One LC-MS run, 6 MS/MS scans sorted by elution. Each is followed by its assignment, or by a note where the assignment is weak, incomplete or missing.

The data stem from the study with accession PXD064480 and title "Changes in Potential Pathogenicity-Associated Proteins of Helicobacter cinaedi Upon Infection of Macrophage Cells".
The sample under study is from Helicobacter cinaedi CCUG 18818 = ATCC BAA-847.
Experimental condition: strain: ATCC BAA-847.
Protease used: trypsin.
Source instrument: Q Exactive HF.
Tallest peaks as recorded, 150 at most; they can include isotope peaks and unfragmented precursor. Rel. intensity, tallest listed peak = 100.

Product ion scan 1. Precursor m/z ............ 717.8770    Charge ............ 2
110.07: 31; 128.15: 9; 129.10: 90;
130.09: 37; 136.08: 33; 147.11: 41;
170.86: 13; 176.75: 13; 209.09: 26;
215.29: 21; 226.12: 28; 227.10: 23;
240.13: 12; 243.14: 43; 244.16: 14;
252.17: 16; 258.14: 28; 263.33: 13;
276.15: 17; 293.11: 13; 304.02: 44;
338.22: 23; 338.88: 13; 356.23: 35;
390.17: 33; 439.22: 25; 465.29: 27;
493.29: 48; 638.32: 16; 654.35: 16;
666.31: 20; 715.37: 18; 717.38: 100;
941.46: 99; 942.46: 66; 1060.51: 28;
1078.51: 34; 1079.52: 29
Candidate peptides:
#1 NKLHPEYLYEK isolated at M+1 (confidence 99%)
Assigned peaks:
| m/z | ion |
|---|---|
| 110.07 | immonium H |
| 129.10 | y1-H2O+ |
| 130.09 | y1-NH3+ |
| 136.08 | immonium Y |
| 147.11 | y1+ |
| 209.09 | int. PE-H2O |
| 226.12 | b2-NH3+ |
| 227.10 | int. PE |
| 243.14 | b2+ |
| 258.14 | y2-H2O+ |
| 276.15 | y2+ |
| 293.11 | int. EY |
| 338.22 | b3-H2O+ |
| 356.23 | b3+ |
| 390.17 | int. PEY |
| 439.22 | y3+ |
| 493.29 | b4+ |
| 666.31 | int. PEYLY |
| 715.37 | y5+ |
| 941.46 | y7+ |
| 942.46 | y7+ isotope |
| 1060.51 | y8-H2O+ |
| 1078.51 | y8+ |

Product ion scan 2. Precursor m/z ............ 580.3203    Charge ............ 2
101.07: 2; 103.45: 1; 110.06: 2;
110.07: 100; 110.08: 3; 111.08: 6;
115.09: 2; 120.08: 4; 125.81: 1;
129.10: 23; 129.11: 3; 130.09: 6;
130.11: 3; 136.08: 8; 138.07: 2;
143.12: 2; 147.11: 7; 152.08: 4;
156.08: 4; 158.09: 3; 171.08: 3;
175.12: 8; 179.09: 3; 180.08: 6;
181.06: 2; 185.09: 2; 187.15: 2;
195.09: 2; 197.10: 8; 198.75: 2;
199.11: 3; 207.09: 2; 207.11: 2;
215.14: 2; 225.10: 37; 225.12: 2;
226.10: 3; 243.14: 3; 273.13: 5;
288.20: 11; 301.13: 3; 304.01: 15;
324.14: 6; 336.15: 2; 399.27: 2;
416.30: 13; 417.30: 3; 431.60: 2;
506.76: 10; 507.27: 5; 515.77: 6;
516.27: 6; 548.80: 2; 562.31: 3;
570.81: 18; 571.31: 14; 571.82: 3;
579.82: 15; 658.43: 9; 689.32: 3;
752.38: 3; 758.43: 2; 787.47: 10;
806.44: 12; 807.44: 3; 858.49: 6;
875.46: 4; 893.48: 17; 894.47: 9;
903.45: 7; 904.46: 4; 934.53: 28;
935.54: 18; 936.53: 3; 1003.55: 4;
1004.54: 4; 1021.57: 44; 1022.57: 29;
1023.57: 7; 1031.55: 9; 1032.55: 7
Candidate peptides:
#1 HSFELELRK isolated at M+1 (confidence 99%)
Assigned peaks:
| m/z | ion |
|---|---|
| 110.07 | immonium H |
| 111.08 | immonium H isotope |
| 120.08 | immonium F |
| 129.10 | y1-H2O+ |
| 129.11 | immonium R |
| 130.09 | y1-NH3+ |
| 130.11 | y1-H2O+ isotope |
| 147.11 | y1+ |
| 197.10 | a2+ |
| 207.09 | b2-H2O+ |
| 215.14 | int. EL-CO |
| 225.10 | b2+ |
| 225.12 | int. EL-H2O |
| 226.10 | b2+ isotope |
| 243.14 | int. EL |
| 399.27 | y3-NH3+ |
| 416.30 | y3+ |
| 417.30 | y3+ isotope |
| 506.76 | b8++ |
| 507.27 | b8++ isotope |
| 570.81 | prec-H2O++ |
| 571.31 | prec-H2O++ isotope |
| 579.82 | prec++ |
| 658.43 | y5+ |
| 787.47 | y6+ |
| 934.53 | y7+ |
| 935.54 | y7+ isotope |
| 1003.55 | y8-H2O+ |
| 1004.54 | y8-NH3+ |
| 1021.57 | y8+ |
| 1022.57 | y8+ isotope |
| 1023.57 | y8+ 2nd isotope |

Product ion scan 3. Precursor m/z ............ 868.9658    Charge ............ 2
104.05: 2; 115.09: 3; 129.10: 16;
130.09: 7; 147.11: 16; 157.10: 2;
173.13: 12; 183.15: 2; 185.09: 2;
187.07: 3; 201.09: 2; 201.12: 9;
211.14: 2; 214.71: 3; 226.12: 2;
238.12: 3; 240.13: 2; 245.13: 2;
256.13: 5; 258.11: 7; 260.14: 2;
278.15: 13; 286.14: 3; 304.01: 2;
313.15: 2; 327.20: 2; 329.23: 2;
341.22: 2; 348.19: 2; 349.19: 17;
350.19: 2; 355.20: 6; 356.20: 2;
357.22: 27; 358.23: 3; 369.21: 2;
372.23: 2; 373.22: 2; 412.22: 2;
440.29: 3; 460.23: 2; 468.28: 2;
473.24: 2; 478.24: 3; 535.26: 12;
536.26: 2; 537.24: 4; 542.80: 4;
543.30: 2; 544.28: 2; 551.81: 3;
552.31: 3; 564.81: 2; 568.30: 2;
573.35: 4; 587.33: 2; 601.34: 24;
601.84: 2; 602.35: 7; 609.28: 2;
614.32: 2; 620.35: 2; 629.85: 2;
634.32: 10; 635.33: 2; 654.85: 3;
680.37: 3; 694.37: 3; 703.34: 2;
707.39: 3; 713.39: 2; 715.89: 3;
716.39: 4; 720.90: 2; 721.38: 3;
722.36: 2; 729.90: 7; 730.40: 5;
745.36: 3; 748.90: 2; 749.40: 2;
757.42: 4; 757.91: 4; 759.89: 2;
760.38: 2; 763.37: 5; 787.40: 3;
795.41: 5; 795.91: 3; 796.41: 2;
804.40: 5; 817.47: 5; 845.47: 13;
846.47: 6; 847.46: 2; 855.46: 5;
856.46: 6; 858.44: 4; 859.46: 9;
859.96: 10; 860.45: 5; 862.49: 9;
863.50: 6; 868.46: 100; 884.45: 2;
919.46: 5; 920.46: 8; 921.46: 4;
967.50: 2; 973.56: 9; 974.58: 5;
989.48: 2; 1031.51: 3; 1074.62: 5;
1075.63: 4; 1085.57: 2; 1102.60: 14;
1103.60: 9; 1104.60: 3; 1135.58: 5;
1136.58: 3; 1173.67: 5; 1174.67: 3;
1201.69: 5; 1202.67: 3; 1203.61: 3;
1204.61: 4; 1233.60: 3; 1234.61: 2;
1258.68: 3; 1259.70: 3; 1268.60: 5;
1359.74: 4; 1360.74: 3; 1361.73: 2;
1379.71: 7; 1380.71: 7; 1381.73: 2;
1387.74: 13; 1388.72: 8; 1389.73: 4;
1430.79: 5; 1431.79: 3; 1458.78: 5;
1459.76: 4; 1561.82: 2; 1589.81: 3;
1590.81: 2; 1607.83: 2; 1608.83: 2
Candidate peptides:
#1 SLRPFPFKEVGEAMK isolated at M+1 (confidence 99%)
Assigned peaks:
| m/z | ion |
|---|---|
| 104.05 | immonium M |
| 129.10 | y1-H2O+ |
| 130.09 | y1-NH3+ |
| 147.11 | y1+ |
| 157.10 | int. VG |
| 173.13 | a2+ |
| 187.07 | int. GE |
| 201.09 | int. EA |
| 201.12 | b2+ |
| 245.13 | int. PF |
| 258.11 | int. GEA |
| 260.14 | y2-H2O+ |
| 278.15 | y2+ |
| 286.14 | int. EVG |
| 329.23 | a3+ |
| 349.19 | y3+ |
| 350.19 | y3+ isotope |
| 357.22 | b3+ |
| 358.23 | b3+ isotope |
| 373.22 | int. PFK |
| 460.23 | y4-H2O+ |
| 478.24 | y4+ |
| 535.26 | y5+ |
| 536.26 | y5+ isotope |
| 542.80 | b9-H2O++ |
| 543.30 | b9-NH3++ |
| 551.81 | b9++ |
| 552.31 | b9++ isotope |
| 568.30 | y10++ |
| 573.35 | a5+ |
| 601.34 | b5+ |
| 602.35 | b5+ isotope |
| 629.85 | b11++ |
| 634.32 | y6+ |
| 694.37 | b12++ |
| 720.90 | b13-H2O++ |
| 721.38 | b13-NH3++ |
| 729.90 | b13++ |
| 730.40 | b13++ isotope |
| 745.36 | y7-H2O+ |
| 759.89 | y13-NH3++ |
| 763.37 | y7+ |
| 795.41 | b14++ |
| 795.91 | b14++ isotope |
| 796.41 | b14++ 2nd isotope |
| 817.47 | a7+ |
| 845.47 | b7+ |
| 846.47 | b7+ isotope |
| 859.46 | prec-H2O++ |
| 859.96 | prec-H2O++ isotope |
| 860.45 | prec-H2O++ 2nd isotope |
| 868.46 | prec++ |
| 973.56 | b8+ |
| 1085.57 | b9-NH3+ |
| 1102.60 | b9+ |
| 1103.60 | b9+ isotope |
| 1104.60 | b9+ 2nd isotope |
| 1135.58 | y10+ |
| 1136.58 | y10+ isotope |
| 1173.67 | a10+ |
| 1174.67 | a10+ isotope |
| 1201.69 | b10+ |
| 1359.74 | a12+ |
| 1360.74 | a12+ isotope |
| 1379.71 | y12+ |
| 1380.71 | y12+ isotope |
| 1387.74 | b12+ |
| 1458.78 | b13+ |
| 1561.82 | a14+ |
| 1589.81 | b14+ |
| 1590.81 | b14+ isotope |

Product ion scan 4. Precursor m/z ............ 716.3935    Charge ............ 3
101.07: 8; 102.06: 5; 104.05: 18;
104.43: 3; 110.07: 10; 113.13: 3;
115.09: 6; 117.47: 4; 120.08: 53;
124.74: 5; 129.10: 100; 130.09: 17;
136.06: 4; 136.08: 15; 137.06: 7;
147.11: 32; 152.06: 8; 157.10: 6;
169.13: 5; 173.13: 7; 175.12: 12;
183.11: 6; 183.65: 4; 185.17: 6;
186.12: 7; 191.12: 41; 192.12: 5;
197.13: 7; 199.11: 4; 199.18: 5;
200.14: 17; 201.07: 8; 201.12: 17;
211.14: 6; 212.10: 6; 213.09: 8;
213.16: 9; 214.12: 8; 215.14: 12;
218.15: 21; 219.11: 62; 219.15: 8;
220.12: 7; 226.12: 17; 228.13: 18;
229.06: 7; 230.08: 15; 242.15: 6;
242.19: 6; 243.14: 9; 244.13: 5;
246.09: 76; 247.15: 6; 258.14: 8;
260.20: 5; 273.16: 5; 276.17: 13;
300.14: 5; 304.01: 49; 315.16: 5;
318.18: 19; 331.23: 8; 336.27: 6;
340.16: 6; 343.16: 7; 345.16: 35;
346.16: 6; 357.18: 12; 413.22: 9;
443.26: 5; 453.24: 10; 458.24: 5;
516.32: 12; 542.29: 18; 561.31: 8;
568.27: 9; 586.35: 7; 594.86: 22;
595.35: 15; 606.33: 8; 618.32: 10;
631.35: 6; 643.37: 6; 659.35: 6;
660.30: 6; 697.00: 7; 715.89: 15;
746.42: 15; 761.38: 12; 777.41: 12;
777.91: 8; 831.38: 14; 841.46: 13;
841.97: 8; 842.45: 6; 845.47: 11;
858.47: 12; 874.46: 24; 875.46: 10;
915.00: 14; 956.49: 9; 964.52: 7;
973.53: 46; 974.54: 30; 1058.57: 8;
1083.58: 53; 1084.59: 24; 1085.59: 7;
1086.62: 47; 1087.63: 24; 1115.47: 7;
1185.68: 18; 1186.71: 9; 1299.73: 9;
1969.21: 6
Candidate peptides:
#1 AFVFKDNLKPQNLDNALAK isolated at M+1 (confidence 99%)
Assigned peaks:
| m/z | ion |
|---|---|
| 101.07 | immonium Q |
| 120.08 | immonium F |
| 129.10 | y1-H2O+ |
| 130.09 | y1-NH3+ |
| 147.11 | y1+ |
| 191.12 | a2+ |
| 192.12 | a2+ isotope |
| 200.14 | y2-H2O+ |
| 201.12 | y2-NH3+ |
| 218.15 | y2+ |
| 219.11 | b2+ |
| 220.12 | b2+ isotope |
| 318.18 | b3+ |
| 331.23 | y3+ |
| 340.16 | int. PQN |
| 343.16 | int. DNL |
| 453.24 | int. PQNL |
| 516.32 | y5+ |
| 542.29 | y10++ |
| 568.27 | int. PQNLD |
| 631.35 | y6+ |
| 777.41 | y14++ |
| 777.91 | y14++ isotope |
| 858.47 | y8+ |
| 915.00 | y16++ |
| 1083.58 | y10+ |

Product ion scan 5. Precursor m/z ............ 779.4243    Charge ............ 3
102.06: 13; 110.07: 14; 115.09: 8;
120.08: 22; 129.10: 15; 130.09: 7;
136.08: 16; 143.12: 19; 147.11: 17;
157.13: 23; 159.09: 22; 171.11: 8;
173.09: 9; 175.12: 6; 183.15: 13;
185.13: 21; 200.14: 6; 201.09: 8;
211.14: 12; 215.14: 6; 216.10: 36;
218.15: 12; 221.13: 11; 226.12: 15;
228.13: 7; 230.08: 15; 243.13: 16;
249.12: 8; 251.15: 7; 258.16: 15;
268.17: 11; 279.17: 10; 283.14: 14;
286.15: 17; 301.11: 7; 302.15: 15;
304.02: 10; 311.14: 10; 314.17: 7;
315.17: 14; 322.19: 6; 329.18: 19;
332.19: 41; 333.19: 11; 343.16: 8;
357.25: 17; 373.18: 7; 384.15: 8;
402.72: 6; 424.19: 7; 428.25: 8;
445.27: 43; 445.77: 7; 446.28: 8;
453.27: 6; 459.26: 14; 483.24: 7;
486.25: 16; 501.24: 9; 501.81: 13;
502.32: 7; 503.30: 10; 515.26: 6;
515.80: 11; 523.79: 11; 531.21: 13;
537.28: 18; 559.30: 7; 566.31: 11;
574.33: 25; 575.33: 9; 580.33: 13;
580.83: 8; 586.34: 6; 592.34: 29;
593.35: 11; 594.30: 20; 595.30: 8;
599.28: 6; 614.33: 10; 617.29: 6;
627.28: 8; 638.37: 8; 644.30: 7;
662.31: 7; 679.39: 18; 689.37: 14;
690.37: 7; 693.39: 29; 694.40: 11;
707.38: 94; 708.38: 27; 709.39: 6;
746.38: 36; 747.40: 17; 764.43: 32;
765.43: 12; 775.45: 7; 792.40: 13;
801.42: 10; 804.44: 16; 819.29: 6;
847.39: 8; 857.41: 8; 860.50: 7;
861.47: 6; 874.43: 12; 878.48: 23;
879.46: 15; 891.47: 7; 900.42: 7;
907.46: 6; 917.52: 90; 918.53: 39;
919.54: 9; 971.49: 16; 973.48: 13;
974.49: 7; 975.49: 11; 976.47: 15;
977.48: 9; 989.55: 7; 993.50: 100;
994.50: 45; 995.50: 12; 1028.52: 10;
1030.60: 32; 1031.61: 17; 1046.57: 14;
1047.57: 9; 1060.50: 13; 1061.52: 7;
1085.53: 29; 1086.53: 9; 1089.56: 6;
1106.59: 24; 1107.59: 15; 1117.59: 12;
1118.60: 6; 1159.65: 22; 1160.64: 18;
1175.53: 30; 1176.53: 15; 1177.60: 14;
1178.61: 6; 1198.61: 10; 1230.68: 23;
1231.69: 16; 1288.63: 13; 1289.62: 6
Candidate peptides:
#1 GLSQAHLPLIEALNN(deam)ATFLNAK (confidence 55%)
#2 GLSQAHLPLIEALN(deam)NATFLNAK (confidence 40%)
The fragments leave the site open.
Assigned peaks, taking the likeliest candidate:
| m/z | ion |
|---|---|
| 102.06 | immonium E |
| 110.07 | immonium H |
| 120.08 | immonium F |
| 129.10 | y1-H2O+ |
| 130.09 | y1-NH3+ |
| 143.12 | a2+ |
| 147.11 | y1+ |
| 157.13 | int. AL-CO |
| 171.11 | b2+ |
| 173.09 | int. AT |
| 183.15 | int. LP-CO |
| 185.13 | int. AL |
| 200.14 | y2-H2O+ |
| 201.09 | int. EA |
| 211.14 | int. LP |
| 215.14 | int. IE-CO |
| 216.10 | int. SQ |
| 218.15 | y2+ |
| 221.13 | int. TF-CO |
| 228.13 | int. LN |
| 230.08 | int. NN(deam) |
| 243.13 | int. IE |
| 249.12 | int. TF |
| 251.15 | int. HL |
| 301.11 | int. NN(deam)A |
| 314.17 | int. IEA |
| 322.19 | int. AHL |
| 329.18 | int. LSQ |
| 332.19 | y3+ |
| 343.16 | int. LNN(deam) |
| 402.72 | b8++ |
| 424.19 | int. SQAH |
| 428.25 | y4-NH3+ |
| 445.27 | y4+ |
| 446.28 | y4+ isotope |
| 453.27 | int. PLIE |
| 459.26 | b9++ |
| 515.80 | b10++ |
| 580.33 | b11++ |
| 580.83 | b11++ isotope |
| 592.34 | y5+ |
| 593.35 | y5+ isotope |
| 594.30 | b6+ |
| 595.30 | b6+ isotope |
| 679.39 | a7+ |
| 689.37 | b7-H2O+ |
| 690.37 | b7-H2O+ isotope |
| 693.39 | y6+ |
| 694.40 | y6+ isotope |
| 707.38 | b7+ |
| 708.38 | b7+ isotope |
| 709.39 | b7+ 2nd isotope |
| 747.40 | y7-NH3+ |
| 764.43 | y7+ |
| 765.43 | y7+ isotope |
| 804.44 | b8+ |
| 879.46 | y8+ |
| 917.52 | b9+ |
| 918.53 | b9+ isotope |
| 919.54 | b9+ 2nd isotope |
| 975.49 | y9-H2O+ |
| 976.47 | y9-NH3+ |
| 977.48 | y9-NH3+ isotope |
| 993.50 | y9+ |
| 994.50 | y9+ isotope |
| 995.50 | y9+ 2nd isotope |
| 1030.60 | b10+ |
| 1031.61 | b10+ isotope |
| 1089.56 | y10-NH3+ |
| 1106.59 | y10+ |
| 1107.59 | y10+ isotope |
| 1159.65 | b11+ |
| 1160.64 | b11+ isotope |
| 1230.68 | b12+ |
| 1231.69 | b12+ isotope |

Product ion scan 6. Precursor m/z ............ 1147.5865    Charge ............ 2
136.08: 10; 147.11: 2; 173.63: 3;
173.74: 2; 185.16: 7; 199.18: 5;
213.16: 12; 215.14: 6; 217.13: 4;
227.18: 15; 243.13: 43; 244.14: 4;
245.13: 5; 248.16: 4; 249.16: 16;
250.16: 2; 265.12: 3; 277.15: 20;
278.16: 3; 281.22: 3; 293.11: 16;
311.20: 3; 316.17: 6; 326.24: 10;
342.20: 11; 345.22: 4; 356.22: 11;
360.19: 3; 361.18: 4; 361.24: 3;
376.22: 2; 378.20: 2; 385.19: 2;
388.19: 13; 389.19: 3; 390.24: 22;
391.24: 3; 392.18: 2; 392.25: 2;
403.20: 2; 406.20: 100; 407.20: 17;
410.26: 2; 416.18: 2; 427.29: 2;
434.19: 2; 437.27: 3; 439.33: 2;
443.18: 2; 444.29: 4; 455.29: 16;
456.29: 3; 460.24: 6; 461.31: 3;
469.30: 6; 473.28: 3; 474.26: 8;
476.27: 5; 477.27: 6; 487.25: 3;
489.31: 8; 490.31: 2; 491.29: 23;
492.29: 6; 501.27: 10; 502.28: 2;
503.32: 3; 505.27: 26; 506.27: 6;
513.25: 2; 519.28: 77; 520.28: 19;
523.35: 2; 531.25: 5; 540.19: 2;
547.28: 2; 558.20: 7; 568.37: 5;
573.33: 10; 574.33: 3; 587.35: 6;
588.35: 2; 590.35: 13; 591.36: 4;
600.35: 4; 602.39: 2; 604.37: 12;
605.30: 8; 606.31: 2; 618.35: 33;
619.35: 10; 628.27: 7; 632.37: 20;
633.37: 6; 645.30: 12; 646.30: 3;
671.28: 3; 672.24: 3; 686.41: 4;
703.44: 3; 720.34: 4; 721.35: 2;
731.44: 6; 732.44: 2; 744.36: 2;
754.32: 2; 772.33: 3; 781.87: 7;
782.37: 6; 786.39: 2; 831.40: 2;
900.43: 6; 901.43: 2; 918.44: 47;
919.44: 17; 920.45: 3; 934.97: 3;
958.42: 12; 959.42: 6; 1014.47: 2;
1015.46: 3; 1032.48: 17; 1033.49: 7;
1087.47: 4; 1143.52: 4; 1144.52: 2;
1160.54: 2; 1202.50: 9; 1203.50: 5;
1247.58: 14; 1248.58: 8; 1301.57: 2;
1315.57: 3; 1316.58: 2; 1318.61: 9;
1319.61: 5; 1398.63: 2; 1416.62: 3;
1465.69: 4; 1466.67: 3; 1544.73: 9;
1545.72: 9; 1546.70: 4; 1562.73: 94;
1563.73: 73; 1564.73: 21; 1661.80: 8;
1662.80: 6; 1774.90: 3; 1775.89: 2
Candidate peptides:
#1 IEYILVPFASQNPTDEDLTK isolated at M+1 (confidence 99%)
Assigned peaks:
| m/z | ion |
|---|---|
| 136.08 | immonium Y |
| 147.11 | y1+ |
| 185.16 | int. LV-CO |
| 199.18 | int. IL-CO |
| 213.16 | int. LV |
| 215.14 | a2+ |
| 217.13 | int. PF-CO |
| 227.18 | int. IL |
| 243.13 | b2+ |
| 244.14 | b2+ isotope |
| 245.13 | int. PF |
| 248.16 | y2+ |
| 249.16 | int. YI-CO |
| 250.16 | int. YI-CO isotope |
| 265.12 | int. EY-CO |
| 277.15 | int. YI |
| 278.16 | int. YI isotope |
| 293.11 | int. EY |
| 316.17 | int. PFA |
| 326.24 | int. ILV |
| 361.24 | y3+ |
| 378.20 | a3+ |
| 388.19 | b3-H2O+ |
| 389.19 | b3-H2O+ isotope |
| 390.24 | int. YIL |
| 391.24 | int. YIL isotope |
| 403.20 | int. PFAS |
| 406.20 | b3+ |
| 407.20 | b3+ isotope |
| 443.18 | int. PTDE |
| 476.27 | y4+ |
| 489.31 | int. YILV |
| 490.31 | int. YILV isotope |
| 491.29 | a4+ |
| 492.29 | a4+ isotope |
| 501.27 | b4-H2O+ |
| 502.28 | b4-H2O+ isotope |
| 519.28 | b4+ |
| 520.28 | b4+ isotope |
| 531.25 | int. PFASQ |
| 558.20 | int. PTDED |
| 604.37 | a5+ |
| 632.37 | b5+ |
| 633.37 | b5+ isotope |
| 645.30 | int. PFASQN |
| 646.30 | int. PFASQN isotope |
| 671.28 | int. PTDEDL |
| 703.44 | a6+ |
| 720.34 | y6+ |
| 721.35 | y6+ isotope |
| 731.44 | b6+ |
| 732.44 | b6+ isotope |
| 781.87 | y14++ |
| 782.37 | y14++ isotope |
| 831.40 | y15++ |
| 900.43 | y8-H2O+ |
| 901.43 | y8-H2O+ isotope |
| 918.44 | y8+ |
| 919.44 | y8+ isotope |
| 920.45 | y8+ 2nd isotope |
| 1014.47 | y9-H2O+ |
| 1015.46 | y9-NH3+ |
| 1032.48 | y9+ |
| 1033.49 | y9+ isotope |
| 1143.52 | y10-NH3+ |
| 1144.52 | y10-NH3+ isotope |
| 1160.54 | y10+ |
| 1247.58 | y11+ |
| 1248.58 | y11+ isotope |
| 1301.57 | y12-NH3+ |
| 1318.61 | y12+ |
| 1319.61 | y12+ isotope |
| 1465.69 | y13+ |
| 1544.73 | y14-H2O+ |
| 1545.72 | y14-NH3+ |
| 1562.73 | y14+ |
| 1563.73 | y14+ isotope |
| 1564.73 | y14+ 2nd isotope |
| 1661.80 | y15+ |
| 1662.80 | y15+ isotope |
| 1774.90 | y16+ |
| 1775.89 | y16+ isotope |